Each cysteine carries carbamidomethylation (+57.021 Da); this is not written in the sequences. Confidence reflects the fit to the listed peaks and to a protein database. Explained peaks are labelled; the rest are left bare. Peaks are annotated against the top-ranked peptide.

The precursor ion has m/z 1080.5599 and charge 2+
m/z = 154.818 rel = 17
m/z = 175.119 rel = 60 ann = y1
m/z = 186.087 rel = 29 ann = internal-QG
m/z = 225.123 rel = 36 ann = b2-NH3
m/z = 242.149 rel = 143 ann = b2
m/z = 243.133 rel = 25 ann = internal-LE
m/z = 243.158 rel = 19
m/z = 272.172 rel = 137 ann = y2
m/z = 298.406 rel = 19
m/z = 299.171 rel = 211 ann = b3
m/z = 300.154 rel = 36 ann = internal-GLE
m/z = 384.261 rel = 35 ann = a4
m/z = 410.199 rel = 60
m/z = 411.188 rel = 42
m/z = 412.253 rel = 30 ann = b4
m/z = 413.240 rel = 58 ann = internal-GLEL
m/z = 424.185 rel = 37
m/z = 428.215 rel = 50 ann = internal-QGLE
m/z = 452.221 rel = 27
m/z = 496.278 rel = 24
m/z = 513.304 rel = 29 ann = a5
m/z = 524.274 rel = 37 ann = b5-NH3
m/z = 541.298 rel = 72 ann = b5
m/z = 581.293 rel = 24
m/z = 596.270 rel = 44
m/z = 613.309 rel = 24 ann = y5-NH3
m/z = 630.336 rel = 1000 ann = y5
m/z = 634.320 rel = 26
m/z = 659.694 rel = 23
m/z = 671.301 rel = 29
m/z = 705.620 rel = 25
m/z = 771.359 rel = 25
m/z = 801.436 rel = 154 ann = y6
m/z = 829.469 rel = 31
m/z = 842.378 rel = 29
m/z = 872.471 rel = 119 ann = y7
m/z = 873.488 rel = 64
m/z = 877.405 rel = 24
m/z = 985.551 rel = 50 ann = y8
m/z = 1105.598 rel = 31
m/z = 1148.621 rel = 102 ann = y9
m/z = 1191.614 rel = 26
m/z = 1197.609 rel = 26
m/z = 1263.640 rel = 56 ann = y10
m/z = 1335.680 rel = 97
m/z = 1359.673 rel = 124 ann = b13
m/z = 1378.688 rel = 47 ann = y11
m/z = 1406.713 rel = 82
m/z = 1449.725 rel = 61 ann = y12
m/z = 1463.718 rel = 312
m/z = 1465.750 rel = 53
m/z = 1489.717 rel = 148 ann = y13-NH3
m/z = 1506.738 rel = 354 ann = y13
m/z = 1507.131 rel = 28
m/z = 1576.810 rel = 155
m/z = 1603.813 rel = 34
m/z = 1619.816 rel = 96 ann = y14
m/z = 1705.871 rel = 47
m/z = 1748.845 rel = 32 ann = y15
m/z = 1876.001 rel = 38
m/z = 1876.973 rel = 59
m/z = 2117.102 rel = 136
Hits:
1) IQGLELGADDYLAK[Carbamyl]PFNPR	0.90
PTMs: carbamylation on K14
Chemical formula: C97H150N26O30
Calculated monoisotopic mass: 2159.1011 Da
Precursor mass error: +1.9 ppm
Matched intensity: 66%
Backbone bonds with an ion: 15 of 18
Source protein: DNA-binding dual transcriptional regulator OmpR (ompR_5, A0A072ZUN0)
Location: 98-116
Neutral mass: 2159.105 Da
Stretches of unproven order: I1-Q2, P15-N17

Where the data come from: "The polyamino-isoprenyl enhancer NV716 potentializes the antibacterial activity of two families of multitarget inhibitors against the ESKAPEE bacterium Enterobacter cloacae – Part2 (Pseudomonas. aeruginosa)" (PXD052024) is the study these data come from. Sample from Pseudomonas aeruginosa BWHPSA046. The peptides come from proteins digested with trypsin. Measurements were performed with Q Exactive Plus as the instrument. Where isotope peaks gave a fragment's charge, it was converted to its singly charged m/z.